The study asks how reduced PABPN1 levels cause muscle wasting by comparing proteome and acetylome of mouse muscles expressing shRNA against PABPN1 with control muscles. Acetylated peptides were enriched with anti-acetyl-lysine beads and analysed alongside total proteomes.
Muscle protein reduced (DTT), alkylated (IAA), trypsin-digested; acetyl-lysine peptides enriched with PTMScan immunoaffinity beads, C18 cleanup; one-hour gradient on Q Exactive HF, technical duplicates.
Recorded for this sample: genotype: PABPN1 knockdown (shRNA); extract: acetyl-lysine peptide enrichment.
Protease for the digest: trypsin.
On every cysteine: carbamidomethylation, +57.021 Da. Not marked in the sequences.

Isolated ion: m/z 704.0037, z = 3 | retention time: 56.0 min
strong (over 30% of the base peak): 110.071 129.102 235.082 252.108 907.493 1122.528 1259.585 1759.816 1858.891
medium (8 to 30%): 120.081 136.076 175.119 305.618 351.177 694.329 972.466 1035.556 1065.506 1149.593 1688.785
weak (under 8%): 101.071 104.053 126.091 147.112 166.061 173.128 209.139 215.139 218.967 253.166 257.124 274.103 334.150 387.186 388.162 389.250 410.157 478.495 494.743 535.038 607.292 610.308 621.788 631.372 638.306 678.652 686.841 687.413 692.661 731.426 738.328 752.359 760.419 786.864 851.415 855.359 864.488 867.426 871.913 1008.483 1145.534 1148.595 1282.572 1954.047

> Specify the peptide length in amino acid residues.
20 residues.

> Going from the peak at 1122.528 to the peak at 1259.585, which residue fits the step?
They sit 137.057 apart, and that matches histidine (H) (residue mass 137.059).

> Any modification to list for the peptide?
Yes, the peptide has acetylation on K14.

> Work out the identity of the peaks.
175.12 y1, 694.33 y6, 1008.48 y9, 1065.51 y10, 1122.53 y11, 1259.59 y12, 686.84 y13 2+, 752.36 y14 2+, 1688.79 y16, 1759.82 y17, 1858.89 y18, 252.11 b2, 351.18 b3, 607.29 b6, 738.33 b7, 851.42 b8, 494.74 b9 2+, 621.79 y12-NH3 2+, 235.08 b2-NH3, 334.15 b3-NH3, 257.12 internal-AGQ, 388.16 internal-AGQM, 101.07 immonium Q, 104.05 immonium M, 110.07 immonium H, 120.08 immonium F, 126.09 immonium K(ac)-NH3

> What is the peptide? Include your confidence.
NHVAGQMLHGGGSK(ac)FNSGNR
How sure: 0.99
Other candidates: n/a

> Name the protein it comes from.
Carnitine O-acetyltransferase (Crat, P47934), residues 302 to 321.